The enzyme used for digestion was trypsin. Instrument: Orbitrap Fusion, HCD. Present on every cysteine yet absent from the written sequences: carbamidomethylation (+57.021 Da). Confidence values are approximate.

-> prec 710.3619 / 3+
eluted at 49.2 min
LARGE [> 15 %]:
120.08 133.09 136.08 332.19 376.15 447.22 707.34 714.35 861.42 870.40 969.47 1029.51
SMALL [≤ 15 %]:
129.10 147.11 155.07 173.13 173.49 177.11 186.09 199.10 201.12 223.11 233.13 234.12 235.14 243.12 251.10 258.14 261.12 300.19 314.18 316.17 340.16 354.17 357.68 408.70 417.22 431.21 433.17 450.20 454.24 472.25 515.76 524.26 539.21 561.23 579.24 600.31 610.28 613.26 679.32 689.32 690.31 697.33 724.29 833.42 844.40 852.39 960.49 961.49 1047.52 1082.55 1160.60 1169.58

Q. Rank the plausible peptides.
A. KNAGTQNFVSIVYPYDGQK
Probability correct: 99%
Runners-up: none

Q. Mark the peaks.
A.
- imm F, 120.08
- y1-H2O+, 129.10
- imm Y, 136.08
- y1+, 147.11
- int SI-CO, 173.13
- int NA, 186.09
- int SI, 201.12
- int YP-CO, 233.13
- y2-NH3+, 258.14
- int YP, 261.12
- int VSI, 300.19
- b3+, 314.18
- y3+, 332.19
- y6++, 354.17
- b7++, 357.68
- int PYD, 376.15
- b8++, 431.21
- int PYDG, 433.17
- y4+, 447.22
- b5-H2O+, 454.24
- b5+, 472.25
- b10++, 524.26
- int YPYD, 539.21
- int PYDGQ, 561.23
- b6+, 600.31
- y5+, 610.28
- y6-H2O+, 689.32
- y6-NH3+, 690.31
- b7-NH3+, 697.33
- y6+, 707.34
- b7+, 714.35
- a8+, 833.42
- b8-NH3+, 844.40
- y7-H2O+, 852.39
- b8+, 861.42
- y7+, 870.40
- b9+, 960.49
- y8+, 969.47
- b10-H2O+, 1029.51
- b10+, 1047.52
- y9+, 1082.55
- b11+, 1160.60
- y10+, 1169.58

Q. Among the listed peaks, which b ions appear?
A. b3, b5, b6, b7, b8, b9, b10 and b11.